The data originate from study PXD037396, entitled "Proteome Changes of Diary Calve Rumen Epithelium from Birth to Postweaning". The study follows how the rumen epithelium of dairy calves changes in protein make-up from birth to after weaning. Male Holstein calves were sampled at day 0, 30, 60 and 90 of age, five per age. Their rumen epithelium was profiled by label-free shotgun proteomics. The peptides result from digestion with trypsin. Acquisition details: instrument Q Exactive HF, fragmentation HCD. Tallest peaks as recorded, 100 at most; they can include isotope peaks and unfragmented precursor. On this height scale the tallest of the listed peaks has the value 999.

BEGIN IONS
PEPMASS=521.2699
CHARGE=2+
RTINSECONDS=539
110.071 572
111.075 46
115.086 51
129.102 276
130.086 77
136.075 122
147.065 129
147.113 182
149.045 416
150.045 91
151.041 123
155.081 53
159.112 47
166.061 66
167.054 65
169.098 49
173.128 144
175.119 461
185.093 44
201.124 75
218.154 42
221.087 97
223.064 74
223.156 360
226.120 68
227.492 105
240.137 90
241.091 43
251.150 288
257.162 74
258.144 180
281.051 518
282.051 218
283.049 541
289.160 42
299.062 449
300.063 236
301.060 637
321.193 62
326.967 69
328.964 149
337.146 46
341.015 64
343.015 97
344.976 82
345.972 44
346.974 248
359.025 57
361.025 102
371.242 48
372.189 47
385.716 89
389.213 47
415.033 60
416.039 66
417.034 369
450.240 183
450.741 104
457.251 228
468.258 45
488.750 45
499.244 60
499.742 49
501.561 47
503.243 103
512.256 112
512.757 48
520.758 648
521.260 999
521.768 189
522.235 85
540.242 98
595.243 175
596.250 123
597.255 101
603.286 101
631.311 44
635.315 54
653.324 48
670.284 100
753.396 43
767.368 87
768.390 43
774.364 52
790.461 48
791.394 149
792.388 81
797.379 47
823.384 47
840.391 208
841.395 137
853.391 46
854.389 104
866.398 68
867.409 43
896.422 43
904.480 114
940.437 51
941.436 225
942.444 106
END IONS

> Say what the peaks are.
- Imm-H, 110.071
- Imm-H isotope, 111.075
- y(1)-H2O, 129.102
- y(1)-NH3, 130.086
- y(1), 147.113
- a(2), 223.156
- b(2), 251.150
- y(2)-H2O, 257.162
- y(2)-NH3, 258.144
- y(3)-NH3, 372.189
- y(3), 389.213
- b(5), 540.242
- b(6)-H2O, 635.315
- b(6), 653.324
- b(7), 767.368
- y(7)-NH3, 774.364
- y(7), 791.394
- y(8), 904.480

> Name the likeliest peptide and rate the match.
1) HLSDSINQK [near certain, 99%]